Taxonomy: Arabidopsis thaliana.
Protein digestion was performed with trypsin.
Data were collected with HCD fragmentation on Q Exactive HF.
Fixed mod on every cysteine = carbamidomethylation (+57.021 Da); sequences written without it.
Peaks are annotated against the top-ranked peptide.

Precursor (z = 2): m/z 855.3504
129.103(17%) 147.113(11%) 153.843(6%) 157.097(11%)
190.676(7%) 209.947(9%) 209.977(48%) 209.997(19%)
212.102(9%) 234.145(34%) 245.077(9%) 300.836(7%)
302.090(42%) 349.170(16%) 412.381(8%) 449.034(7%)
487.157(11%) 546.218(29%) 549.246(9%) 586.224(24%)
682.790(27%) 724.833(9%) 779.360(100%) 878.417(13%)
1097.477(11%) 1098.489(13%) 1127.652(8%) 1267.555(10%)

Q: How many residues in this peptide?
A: 15 residues.

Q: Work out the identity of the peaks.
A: 147.113 y1+; 234.145 y2+; 349.170 y3+; 779.360 y7+; 878.417 y8+; 682.790 y12++; 245.077 b2+; 129.103 y1-H2O+; 212.102 internal PN; 487.157 internal PNCD; 546.218 internal PGFEN[+0.9840]; 586.224 internal PNCDV

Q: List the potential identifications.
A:
1. EDTPNCDVPGFEN[+0.9840]SK (0.99)

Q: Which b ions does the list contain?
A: b2.

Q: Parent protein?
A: protein-synthesizing GTPase (At1g04170, A0A384KBB6), residues 102 to 116; it is shared, with other genes numbering 1.

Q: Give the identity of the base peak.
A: What appears at m/z 779.360 is y7+, namely the last 7 residues (PGFENSK), charge 1+.

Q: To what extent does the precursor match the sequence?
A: Taking 855.3516 as the calculated m/z, the error equals -1.4 ppm.